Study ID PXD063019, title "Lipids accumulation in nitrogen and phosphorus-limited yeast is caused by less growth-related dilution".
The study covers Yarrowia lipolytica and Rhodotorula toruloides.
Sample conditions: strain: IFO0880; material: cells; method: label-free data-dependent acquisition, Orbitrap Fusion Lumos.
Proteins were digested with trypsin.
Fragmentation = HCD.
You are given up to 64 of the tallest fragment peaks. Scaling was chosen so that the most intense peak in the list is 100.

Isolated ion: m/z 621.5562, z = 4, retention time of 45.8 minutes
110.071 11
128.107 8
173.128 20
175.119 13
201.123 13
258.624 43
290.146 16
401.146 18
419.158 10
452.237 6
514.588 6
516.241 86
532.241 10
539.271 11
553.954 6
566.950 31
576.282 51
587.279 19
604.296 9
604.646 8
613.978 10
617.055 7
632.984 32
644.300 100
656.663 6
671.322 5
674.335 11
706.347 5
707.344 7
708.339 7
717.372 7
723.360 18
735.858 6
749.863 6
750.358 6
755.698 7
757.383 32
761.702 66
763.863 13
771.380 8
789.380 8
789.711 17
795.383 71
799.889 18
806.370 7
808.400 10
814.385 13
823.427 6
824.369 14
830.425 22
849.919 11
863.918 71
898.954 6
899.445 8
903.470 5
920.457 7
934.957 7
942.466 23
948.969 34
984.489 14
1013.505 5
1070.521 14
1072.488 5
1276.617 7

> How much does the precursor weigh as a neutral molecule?
M = (m/z − 1.00728) × 4 = 2482.196 Da.

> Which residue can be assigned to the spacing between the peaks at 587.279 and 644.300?
With a residue mass of 57.021, glycine (G) matches the gap of 57.021.

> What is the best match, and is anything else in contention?
VTDFHSHPELLHGAGQLGAPEDR
Reliability: 99%

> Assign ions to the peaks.
* 644.300 = y6
* 516.241 = y4
* 863.918 = b16 2+
* 795.383 = y22 3+
* 761.702 = y21 3+
* 576.282 = b16 3+
* 258.624 = y4 2+
* 948.969 = b18 2+
* 632.984 = b18 3+
* 757.383 = y7
* 942.466 = y9
* 830.425 = y16 2+
* 173.128 = a2
* 587.279 = y5
* 799.889 = b15 2+
* 723.360 = y20 3+
* 290.146 = y2
* 984.489 = b19 2+
* 1070.521 = y11
* 824.369 = b7
* 201.123 = b2
* 175.119 = y1
* 110.071 = imm H
* 674.335 = y19 3+
* 613.978 = b17 3+
* 604.296 = y12 2+
* 771.380 = b14 2+
* 717.372 = y14 2+
* 920.457 = b17 2+
* 617.055 = parent-H2O 4+
* 707.344 = b12 2+
* 735.858 = b13 2+
* 898.954 = y17 2+
* 553.954 = y16 3+
* 656.663 = b19 3+
* 514.588 = b14 3+
* 1013.505 = y10

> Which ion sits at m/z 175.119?
m/z 175.119: y1, the last residue (R), charge 1+.

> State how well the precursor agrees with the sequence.
The theoretical value, m/z 621.5570, yields a relative error of -1.3 ppm.